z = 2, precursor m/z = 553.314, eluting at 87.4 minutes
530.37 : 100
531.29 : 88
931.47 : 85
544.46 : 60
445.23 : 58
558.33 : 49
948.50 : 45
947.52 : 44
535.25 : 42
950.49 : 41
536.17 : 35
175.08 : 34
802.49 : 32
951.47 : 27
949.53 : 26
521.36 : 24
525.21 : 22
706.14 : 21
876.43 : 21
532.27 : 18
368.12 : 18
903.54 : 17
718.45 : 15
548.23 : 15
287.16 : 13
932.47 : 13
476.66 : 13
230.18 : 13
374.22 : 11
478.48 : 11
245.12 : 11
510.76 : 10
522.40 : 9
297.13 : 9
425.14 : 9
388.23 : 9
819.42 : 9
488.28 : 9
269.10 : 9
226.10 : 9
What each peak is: [(175.08, "y1 +R"), (548.23, "y4 +PFE"), (718.45, "y6 +GI"), (819.42, "y7 +T"), (287.16, "b1 +[TMT6plex]-G"), (388.23, "b2 +T"), (445.23, "b3 +G"), (558.33, "b4 +I"), (802.49, "b6 +PF"), (931.47, "b7 +E"), (544.46, "p-18(2+)"), (932.47, "b7 13C")]
Proposed peptide: [TMT6plex]-GTGIPFER - high
Mods: a TMT 6/10/11-plex tag on the N-terminus
Calculated mass: 1104.6130 Da
Cleavages seen: 6 of 7
Protein: Galectin (Lgals7, Q9CRB1)
Position in protein: 76-83
Taxon: Mus musculus

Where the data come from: The sample derives from Mus musculus. Proteolytic enzyme: trypsin. MS/MS on Orbitrap Fusion Lumos, fragmentation by CID. Fragment tolerance: 0.5 m/z.